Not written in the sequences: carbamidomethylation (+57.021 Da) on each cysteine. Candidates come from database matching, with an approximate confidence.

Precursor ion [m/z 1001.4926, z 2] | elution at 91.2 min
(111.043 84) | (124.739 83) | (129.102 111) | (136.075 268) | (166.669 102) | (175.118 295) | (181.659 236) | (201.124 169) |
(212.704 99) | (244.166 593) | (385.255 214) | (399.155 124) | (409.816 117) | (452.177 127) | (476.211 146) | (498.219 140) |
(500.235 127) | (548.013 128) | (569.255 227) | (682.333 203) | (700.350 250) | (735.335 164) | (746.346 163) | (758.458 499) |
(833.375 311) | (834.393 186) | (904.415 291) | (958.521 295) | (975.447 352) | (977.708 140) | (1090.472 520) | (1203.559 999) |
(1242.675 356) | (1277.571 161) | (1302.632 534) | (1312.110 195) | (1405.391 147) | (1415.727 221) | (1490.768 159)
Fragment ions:
175.118: y(1)+
201.124: b(2)+
476.211: y(4)+
498.219: b(5)-H2O+
569.255: b(6)-H2O+
682.333: b(7)-H2O+
700.350: b(7)+
746.346: y(7)+
833.375: y(8)+
904.415: y(9)+
975.447: y(10)+
1090.472: y(11)+
1203.559: y(12)+
1302.632: y(13)+
1415.727: y(14)+
Best candidate: TVEDAALVLDAASGNVEGDR (prob. 0.99)
Modifications: none
Molecular formula: C82H136N24O34
Matched intensity: 51%
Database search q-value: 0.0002

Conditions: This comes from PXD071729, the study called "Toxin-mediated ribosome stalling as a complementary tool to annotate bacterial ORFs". Sampled organism(s): Mycobacterium tuberculosis H37Rv. The enzyme used for digestion was trypsin. The experiment used Orbitrap Eclipse as its mass spectrometer.